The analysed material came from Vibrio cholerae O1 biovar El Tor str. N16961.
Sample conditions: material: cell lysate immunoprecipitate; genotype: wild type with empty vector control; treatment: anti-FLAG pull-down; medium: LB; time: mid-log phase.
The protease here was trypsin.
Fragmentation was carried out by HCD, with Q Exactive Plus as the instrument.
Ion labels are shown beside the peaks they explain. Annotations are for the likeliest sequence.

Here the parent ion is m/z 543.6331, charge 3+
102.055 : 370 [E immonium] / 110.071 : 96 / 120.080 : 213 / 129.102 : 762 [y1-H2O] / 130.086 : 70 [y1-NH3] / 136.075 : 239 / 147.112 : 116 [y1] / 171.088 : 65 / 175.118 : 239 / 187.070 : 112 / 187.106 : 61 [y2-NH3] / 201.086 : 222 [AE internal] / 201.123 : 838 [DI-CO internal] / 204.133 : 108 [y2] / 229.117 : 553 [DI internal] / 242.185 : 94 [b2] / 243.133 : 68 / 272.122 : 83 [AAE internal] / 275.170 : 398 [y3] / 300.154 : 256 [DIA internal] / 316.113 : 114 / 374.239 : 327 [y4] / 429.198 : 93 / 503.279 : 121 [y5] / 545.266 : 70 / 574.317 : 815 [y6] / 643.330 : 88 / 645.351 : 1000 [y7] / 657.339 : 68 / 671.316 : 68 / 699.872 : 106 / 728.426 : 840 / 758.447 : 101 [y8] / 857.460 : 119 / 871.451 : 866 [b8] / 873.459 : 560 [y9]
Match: LKAEQSVDIAAEVAGK 0.99
Mods: none
Molecular formula: C70H121N19O25
Precursor mass error: -0.4 ppm
Backbone bonds with an ion: 10 of 15
Source protein: Uncharacterized protein (VC_0913, Q9KTI9)
Order taken from the database: L1-K2, A3-V7